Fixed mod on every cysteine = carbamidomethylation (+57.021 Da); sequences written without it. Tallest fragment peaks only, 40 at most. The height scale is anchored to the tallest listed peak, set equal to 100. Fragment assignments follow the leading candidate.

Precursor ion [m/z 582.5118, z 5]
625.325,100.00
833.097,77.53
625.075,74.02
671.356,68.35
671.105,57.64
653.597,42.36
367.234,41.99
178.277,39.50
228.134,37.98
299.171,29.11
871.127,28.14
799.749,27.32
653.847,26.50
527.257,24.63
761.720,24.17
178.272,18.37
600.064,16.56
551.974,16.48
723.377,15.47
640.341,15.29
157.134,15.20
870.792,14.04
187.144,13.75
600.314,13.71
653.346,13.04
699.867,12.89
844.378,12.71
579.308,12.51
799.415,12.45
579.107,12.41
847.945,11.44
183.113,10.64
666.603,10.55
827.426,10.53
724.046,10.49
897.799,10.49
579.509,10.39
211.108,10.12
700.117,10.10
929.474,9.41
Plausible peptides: no peptide assigned

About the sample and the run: Source organism: Saccharomyces cerevisiae. Conditions of this sample: material: purified proteins (cohesin, Tof1-Csm3, Chl1); treatment: with Mrc1; extract: size exclusion chromatography crosslink enrichment; fraction: SEC fraction 7. The digestion used trypsin. The mass spectrometer used for acquisition was Orbitrap Fusion Lumos.